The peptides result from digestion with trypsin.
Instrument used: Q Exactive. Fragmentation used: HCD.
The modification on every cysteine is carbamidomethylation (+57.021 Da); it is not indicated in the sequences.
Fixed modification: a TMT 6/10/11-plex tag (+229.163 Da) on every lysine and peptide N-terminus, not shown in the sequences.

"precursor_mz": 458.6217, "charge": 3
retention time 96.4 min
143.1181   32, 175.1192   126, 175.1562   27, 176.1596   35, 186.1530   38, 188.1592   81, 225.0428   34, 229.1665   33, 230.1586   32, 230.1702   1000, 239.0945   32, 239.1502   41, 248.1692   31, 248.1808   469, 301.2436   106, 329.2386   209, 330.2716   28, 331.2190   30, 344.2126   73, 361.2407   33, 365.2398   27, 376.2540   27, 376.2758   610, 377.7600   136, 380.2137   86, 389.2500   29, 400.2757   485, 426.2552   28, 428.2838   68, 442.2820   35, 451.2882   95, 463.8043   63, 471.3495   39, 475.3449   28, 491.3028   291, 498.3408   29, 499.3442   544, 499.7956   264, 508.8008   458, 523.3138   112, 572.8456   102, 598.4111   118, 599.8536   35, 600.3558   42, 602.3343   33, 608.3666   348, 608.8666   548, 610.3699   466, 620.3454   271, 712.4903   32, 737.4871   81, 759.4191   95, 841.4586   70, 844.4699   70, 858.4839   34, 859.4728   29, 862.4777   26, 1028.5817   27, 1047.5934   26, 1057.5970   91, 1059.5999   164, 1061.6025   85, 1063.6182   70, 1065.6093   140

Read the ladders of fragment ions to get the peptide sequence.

Precursor m/z 458.6217, charge 3+, neutral mass 1372.843 Da.

y series (read from the C-terminus; start 19.018, water plus a proton):
y1 376.2758: +357.2580 = K(+229.16)
y2 491.3028: +115.0270 = D
y3 620.3454: +129.0426 = E
Final y -> MH+: 753.51 = a gap, left open

b ladder as read from the N-terminus, with a proton (1.007) as the base:
b1 329.2386: +328.2313 = V with the terminal +229.16
b2 400.2757: +71.0371 = A
b3 499.3442: +99.0685 = V
b4 598.4111: +99.0669 = V

The complement of y 620.3454 lies 156.10 from b 598.4111: R

The match is the peptide VAVVREDK. Its calculated mass is 1372.844 Da.

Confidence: near certain, 99%
Annotated peaks: 230.1702 tag ion; 301.2436 a(1); 329.2386 b(1); 376.2758 y(1); 377.7600 b(5) 2+; 380.2137 y(4)-NH3 2+; 400.2757 b(2); 442.2820 b(6) 2+; 471.3495 a(3); 491.3028 y(2); 499.3442 b(3); 499.7956 b(7) 2+; 523.3138 y(7) 2+; 598.4111 b(4); 602.3343 y(3)-H2O; 620.3454 y(3); 737.4871 b(5)-NH3; 759.4191 y(4)-NH3; 858.4839 y(5)-NH3